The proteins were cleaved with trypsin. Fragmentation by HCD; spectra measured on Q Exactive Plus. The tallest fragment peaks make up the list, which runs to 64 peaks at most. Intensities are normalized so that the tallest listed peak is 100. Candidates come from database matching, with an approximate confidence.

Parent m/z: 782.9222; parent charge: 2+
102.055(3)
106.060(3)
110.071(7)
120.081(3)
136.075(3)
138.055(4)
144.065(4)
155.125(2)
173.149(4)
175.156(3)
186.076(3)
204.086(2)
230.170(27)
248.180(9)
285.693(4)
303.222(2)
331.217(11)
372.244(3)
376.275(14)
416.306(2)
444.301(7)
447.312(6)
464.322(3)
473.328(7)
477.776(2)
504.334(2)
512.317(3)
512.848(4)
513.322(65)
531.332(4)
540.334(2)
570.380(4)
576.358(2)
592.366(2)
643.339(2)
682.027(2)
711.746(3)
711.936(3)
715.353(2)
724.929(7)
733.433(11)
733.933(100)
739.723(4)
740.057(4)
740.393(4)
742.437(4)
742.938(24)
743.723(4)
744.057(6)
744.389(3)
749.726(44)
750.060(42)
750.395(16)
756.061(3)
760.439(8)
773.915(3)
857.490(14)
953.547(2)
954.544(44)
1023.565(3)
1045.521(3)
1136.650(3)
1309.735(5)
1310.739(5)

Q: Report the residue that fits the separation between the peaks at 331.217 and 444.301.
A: It works out to 113.084, which fits leucine or isoleucine (L/I) (residue mass 113.084).

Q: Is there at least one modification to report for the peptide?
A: Yes, it is modified: a TMT 6/10/11-plex tag on the N-terminus, phosphorylation on S3 and a TMT 6/10/11-plex tag on K10.

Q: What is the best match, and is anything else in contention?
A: [+229.1629]-TIS[+79.9663]PPPSEAK[+229.1629], 99%

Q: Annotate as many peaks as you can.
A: 102.055 is E immonium; 230.170 is whole tag; 303.222 is a1; 331.217 is b1; 376.275 is y1; 416.306 is a2; 444.301 is b2; 447.312 is y2; 477.776 is y7++; 513.322 is b3-H3PO4; 576.358 is y3; 733.933 is precursor-H3PO4++; 760.439 is y5; 773.915 is precursor-H2O++; 857.490 is y6; 954.544 is y7; 1023.565 is y8-H3PO4; 1136.650 is y9-H3PO4

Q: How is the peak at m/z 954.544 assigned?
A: The signal at m/z 954.544 is annotated y7: the last 7 residues (PPPSEAK), charge 1+.

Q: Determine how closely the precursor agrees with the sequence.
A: The error is -1.1 ppm, given a calculated m/z of 782.9230.